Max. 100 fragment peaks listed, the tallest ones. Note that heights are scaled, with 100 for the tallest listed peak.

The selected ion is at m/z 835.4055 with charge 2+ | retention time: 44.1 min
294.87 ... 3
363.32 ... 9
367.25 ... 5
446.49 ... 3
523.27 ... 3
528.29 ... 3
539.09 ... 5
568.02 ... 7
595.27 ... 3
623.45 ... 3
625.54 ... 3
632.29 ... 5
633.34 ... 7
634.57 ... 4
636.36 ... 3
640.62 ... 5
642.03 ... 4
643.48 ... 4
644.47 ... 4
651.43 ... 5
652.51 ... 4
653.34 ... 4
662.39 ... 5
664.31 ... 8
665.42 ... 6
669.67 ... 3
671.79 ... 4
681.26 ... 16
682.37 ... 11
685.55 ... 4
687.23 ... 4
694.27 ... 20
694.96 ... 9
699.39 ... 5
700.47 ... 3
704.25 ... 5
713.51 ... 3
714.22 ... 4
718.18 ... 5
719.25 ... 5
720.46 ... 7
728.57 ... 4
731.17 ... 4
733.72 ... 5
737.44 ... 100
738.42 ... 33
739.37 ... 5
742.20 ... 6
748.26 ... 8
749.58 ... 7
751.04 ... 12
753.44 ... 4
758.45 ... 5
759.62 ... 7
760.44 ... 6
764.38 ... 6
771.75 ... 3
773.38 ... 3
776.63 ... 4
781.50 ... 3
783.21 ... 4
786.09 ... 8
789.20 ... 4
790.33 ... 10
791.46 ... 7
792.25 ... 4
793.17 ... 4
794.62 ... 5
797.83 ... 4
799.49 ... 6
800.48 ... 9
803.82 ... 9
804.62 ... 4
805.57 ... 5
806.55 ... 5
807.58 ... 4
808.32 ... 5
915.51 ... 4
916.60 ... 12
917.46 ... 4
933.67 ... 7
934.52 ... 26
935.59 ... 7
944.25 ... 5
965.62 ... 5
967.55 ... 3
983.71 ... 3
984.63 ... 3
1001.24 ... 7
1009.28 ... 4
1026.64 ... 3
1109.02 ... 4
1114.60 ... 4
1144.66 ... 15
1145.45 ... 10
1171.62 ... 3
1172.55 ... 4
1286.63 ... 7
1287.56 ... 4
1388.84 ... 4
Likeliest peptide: AVITNGMM(ox)VPNYSTR
Estimated confidence: 60%
Other contenders: AVITNGM(ox)MVPNYSTR (prob. 40%)
Source protein: Putative 2-aminoethylphosphonate:pyruvateaminotransferase-likeprotein,putative (TCDM_03985, V5BMH1) | Protein's organism: Trypanosoma cruzi
Ions assigned (best match): 737.44 = y(6), 738.42 = y(6) isotope, 694.27 = y(12)^2, 1144.66 = b(11), 916.60 = b(9)-NH3, 363.32 = y(3), 933.67 = b(9), 720.46 = y(6)-NH3, 965.62 = y(8)-H2O, 367.25 = b(4)-H2O, 915.51 = b(9)-H2O, 917.46 = b(9)-NH3 isotope, 1114.60 = y(9), 1171.62 = y(10)

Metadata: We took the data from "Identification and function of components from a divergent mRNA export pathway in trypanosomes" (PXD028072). Sample from Trypanosoma cruzi Dm28c. The sample: strain: Dm28c; genotype: wild type. The protein sample was treated with trypsin for digestion. Analysis was carried out on LTQ Orbitrap XL ETD. Fragment m/z values are accurate only to about 0.5.